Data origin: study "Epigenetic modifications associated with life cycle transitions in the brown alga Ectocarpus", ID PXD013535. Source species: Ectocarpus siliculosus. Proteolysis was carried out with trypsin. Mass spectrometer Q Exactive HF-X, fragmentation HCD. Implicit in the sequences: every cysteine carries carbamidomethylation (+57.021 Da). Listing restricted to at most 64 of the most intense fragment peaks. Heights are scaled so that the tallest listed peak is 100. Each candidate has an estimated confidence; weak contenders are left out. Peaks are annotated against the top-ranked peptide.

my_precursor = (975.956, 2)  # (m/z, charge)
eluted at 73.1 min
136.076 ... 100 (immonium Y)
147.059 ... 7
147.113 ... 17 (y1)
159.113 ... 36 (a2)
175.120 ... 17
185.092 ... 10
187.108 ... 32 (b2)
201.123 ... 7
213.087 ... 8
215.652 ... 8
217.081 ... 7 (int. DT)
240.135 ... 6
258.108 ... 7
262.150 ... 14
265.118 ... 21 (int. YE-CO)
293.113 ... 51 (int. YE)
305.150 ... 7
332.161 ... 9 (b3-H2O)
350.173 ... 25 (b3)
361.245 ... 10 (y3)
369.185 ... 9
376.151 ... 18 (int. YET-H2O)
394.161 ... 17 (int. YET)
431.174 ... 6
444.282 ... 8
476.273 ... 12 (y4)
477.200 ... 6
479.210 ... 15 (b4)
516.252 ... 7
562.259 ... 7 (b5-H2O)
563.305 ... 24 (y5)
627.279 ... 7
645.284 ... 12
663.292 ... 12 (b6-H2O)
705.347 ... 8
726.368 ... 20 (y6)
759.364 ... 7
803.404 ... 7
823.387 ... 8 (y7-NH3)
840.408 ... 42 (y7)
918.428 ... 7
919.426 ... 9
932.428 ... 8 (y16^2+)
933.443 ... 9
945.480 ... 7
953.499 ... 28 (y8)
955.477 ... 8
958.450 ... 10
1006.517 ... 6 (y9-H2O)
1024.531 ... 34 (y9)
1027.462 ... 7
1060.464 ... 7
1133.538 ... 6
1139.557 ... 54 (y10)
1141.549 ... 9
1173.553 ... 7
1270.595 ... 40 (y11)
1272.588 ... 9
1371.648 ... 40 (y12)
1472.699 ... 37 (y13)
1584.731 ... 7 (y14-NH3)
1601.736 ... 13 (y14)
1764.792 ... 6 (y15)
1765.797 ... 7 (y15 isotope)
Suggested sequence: SVYETTMDALNYSDTIK
How sure: 0.99
Intensity explained: 74%; From protein: ATP-citrate synthase (Esi_0175_0014, D7FN48); Location: 577-593; Measured neutral mass: 1949.897 Da